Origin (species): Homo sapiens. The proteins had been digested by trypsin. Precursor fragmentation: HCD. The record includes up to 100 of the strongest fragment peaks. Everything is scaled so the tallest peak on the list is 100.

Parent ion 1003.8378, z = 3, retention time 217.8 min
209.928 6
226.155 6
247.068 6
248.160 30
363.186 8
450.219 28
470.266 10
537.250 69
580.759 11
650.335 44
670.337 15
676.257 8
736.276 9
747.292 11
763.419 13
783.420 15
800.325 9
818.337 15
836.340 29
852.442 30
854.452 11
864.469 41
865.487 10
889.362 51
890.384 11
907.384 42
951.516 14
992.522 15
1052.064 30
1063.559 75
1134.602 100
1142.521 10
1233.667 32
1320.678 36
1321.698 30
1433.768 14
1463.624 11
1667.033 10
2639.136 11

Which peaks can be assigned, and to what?
m/z 248.16: y2 +TK
m/z 363.19: y3 +D
m/z 450.22: y4 +S
m/z 537.25: y5 +S
m/z 650.34: y6 +L
m/z 763.42: y7 +L
m/z 864.47: y8 +T
m/z 992.52: y9 +Q
m/z 1063.56: y10 +A
m/z 1134.60: y11 +A
m/z 1233.67: y12 +V
m/z 1320.68: y13 +S
m/z 1433.77: y14 +L
m/z 1052.06: y21²⁺
m/z 836.34: b9
m/z 907.38: b10 +A
m/z 1463.62: b16
m/z 676.26: b7-H2O
m/z 747.29: b8-H2O
m/z 818.34: b9-H2O
m/z 889.36: b10-H2O
m/z 1142.52: b13-H2O

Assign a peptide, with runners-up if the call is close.
SMSETGTAAAPGVSSELLSVAAQTLLSSDTK (prob. 0.99)